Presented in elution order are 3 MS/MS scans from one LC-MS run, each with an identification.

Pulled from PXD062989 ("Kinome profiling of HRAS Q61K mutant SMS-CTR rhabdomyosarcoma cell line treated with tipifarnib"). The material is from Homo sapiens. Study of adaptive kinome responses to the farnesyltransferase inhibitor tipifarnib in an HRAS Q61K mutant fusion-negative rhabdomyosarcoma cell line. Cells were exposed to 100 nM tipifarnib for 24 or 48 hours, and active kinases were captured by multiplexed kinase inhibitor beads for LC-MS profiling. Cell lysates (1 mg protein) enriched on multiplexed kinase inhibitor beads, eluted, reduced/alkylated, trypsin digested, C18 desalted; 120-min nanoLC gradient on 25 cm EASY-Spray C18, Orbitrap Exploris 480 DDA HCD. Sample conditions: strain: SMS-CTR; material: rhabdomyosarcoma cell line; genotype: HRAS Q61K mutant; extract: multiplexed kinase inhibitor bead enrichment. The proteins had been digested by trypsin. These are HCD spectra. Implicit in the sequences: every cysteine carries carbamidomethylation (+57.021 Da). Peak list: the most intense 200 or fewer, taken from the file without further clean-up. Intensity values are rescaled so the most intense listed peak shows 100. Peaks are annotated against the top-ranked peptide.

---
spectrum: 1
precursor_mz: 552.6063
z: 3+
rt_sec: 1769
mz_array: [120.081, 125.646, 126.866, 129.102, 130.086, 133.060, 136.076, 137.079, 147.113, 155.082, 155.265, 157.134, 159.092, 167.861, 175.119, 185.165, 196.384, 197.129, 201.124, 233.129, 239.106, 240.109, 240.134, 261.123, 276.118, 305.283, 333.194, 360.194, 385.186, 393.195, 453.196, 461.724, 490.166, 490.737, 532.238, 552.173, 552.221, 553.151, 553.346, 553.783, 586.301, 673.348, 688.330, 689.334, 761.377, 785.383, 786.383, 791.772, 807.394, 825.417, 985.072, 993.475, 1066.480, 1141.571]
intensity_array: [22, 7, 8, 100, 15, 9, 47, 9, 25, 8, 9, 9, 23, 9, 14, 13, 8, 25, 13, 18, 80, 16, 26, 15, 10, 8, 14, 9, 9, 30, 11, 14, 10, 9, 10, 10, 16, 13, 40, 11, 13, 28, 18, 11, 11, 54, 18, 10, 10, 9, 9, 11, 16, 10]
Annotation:
147.113 → y1 +K
333.194 → y2 +W
688.330 → y5 +PEE
785.383 → y6 +P
393.195 → y6(2+)
461.724 → y7(2+) +H
993.475 → y8 +A
129.102 → y1-H2O
130.086 → y1-NH3
240.134 → b2-H2O
532.238 → b4-H2O
453.196 → internal PPEE
136.076 → immonium Y
159.092 → immonium W
137.079 → immonium Y 13C
689.334 → y5 13C
786.383 → y6 13C
Likeliest peptide: EKYELAHPPEEWK
Chance of being right: 98%
Elemental formula: C77H110N18O23; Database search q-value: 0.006; Source protein: Focal adhesion kinase 1 (PTK2, Q05397)

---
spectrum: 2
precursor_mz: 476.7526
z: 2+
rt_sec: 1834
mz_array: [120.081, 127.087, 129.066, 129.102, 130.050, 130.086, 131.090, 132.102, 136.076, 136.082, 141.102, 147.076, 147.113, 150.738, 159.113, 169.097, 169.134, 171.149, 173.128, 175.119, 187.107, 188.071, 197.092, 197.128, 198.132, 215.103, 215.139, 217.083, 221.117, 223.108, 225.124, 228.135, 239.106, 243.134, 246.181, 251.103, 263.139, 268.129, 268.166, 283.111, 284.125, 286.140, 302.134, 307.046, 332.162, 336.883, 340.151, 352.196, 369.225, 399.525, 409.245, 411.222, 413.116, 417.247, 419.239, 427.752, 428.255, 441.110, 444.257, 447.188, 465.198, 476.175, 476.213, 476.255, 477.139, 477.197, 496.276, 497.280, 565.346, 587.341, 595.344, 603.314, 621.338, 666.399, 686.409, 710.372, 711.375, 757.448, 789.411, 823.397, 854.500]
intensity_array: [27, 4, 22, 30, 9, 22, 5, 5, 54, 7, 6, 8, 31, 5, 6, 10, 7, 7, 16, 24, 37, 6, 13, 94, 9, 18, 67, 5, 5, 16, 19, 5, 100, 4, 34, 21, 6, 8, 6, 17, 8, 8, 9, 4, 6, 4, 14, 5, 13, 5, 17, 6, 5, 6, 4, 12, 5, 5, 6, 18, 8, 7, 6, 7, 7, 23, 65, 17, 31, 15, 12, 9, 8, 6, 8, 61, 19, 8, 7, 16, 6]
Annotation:
147.113 → y1 +K
246.181 → y2 +V
409.245 → y3 +Y
496.276 → y4 +S
595.344 → y5 +V
710.372 → y6 +D
243.134 → b2 +EI
129.102 → y1-H2O
130.086 → y1-NH3
225.124 → b2-H2O
340.151 → b3-H2O
215.139 → a2
284.125 → internal DVS-H2O
302.134 → internal DVS
465.198 → internal DVSY
136.076 → immonium Y
131.090 → y1-NH3 13C
497.280 → y4 13C
711.375 → y6 13C
Likeliest peptide: EIDVSYVK
Chance of being right: 99%
Elemental formula: C43H69N9O15; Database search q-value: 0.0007; Source protein: Ephrin type-B receptor 4 (EPHB4, P54760)

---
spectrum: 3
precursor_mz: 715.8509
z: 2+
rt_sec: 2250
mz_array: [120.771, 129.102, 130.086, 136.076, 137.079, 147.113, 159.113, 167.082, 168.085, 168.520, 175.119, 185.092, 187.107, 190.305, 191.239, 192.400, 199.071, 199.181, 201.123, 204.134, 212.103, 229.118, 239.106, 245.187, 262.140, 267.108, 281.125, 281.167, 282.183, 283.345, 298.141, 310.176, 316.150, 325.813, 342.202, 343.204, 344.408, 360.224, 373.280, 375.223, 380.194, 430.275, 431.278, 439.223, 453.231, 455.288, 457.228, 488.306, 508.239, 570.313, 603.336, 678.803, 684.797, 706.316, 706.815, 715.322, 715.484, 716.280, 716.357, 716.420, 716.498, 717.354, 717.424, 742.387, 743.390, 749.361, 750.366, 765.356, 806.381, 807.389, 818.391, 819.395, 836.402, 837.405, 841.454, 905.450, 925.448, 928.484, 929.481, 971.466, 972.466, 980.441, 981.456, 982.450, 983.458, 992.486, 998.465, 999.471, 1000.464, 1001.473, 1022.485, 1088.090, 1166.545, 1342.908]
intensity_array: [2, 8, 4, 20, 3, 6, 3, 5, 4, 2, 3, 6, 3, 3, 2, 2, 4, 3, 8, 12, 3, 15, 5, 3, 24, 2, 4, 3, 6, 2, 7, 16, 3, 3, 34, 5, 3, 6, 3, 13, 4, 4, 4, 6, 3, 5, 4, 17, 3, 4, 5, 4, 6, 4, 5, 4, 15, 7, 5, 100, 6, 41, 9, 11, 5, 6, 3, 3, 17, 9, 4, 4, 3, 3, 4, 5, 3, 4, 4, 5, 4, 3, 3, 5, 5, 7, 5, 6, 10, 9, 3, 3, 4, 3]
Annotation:
147.113 → y1 +K
204.134 → y2 +G
360.224 → y4 +GV
749.361 → y7 +NQM[Oxidation]
806.381 → y8 +G
905.450 → y9 +V
453.231 → y9(2+)
992.486 → y10 +S
310.176 → b3 +[Gln->pyro-Glu]-QVV
439.223 → b4 +E
129.102 → y1-H2O
130.086 → y1-NH3
187.107 → y2-NH3
742.387 → y8-CH4SO
841.454 → y9-CH4SO
928.484 → y10-CH4SO
508.239 → b5-H2O
282.183 → a3
298.141 → internal VES-H2O
316.150 → internal VES
743.390 → y8-CH4SO 13C
750.366 → y7 13C
807.389 → y8 13C
929.481 → y10-CH4SO 13C
Likeliest peptide: [Gln->pyro-Glu]-QVVESVGNQM[Oxidation]GVGK
Chance of being right: 99%
Elemental formula: C59H99N17O22S; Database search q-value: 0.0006; Source protein: Serine/threonine-protein kinase RIO2 (RIOK2, Q9BVS4)